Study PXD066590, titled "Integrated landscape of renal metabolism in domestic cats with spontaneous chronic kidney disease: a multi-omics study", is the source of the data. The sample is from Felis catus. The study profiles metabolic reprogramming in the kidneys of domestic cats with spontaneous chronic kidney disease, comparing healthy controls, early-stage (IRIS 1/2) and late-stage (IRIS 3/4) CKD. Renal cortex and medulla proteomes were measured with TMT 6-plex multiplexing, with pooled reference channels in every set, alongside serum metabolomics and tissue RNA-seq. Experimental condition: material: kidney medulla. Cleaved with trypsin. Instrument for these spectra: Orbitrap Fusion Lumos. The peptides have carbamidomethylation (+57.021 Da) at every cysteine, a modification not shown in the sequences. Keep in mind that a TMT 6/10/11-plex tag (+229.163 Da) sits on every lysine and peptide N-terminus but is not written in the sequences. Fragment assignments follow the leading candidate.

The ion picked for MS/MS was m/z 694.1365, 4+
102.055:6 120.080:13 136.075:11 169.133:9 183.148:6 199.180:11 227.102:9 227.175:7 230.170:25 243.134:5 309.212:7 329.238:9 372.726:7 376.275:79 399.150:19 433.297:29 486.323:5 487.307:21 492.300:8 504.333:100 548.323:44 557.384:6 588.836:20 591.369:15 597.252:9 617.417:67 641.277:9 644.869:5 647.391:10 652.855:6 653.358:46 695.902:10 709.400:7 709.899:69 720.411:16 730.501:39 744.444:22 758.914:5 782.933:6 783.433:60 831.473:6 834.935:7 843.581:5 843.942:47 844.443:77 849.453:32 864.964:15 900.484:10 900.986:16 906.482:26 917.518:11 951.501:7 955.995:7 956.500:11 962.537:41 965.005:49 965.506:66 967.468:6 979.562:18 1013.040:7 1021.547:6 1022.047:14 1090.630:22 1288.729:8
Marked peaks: y1 +K (376.28), y2 +G (433.30), y3 +N(deam) (548.32), y4 +V (647.39), y5 +P (744.44), y5++ (372.73), y6 +S (831.47), b6++ (588.84), b7++ +E (653.36), b8++ +L (709.90), b9++ +F (783.43), b10++ +Y (864.96), b11-H2O++ (906.48), E immonium (102.06), F immonium (120.08), Y immonium (136.08), tag ion (230.17)
Possible sequences:
  DKPVYDELFYTLSPVN(deam)GK (high, 99%)
Modified residues: deamidation on N16 | Theoretical neutral mass: 2772.5194 Da | Mass error: -0.9 ppm | Explained intensity: 35% | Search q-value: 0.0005 | Organism: Felis catus | Measured neutral mass: 2772.517 Da | Residues whose order the peaks leave open: D1-D6, T11-L12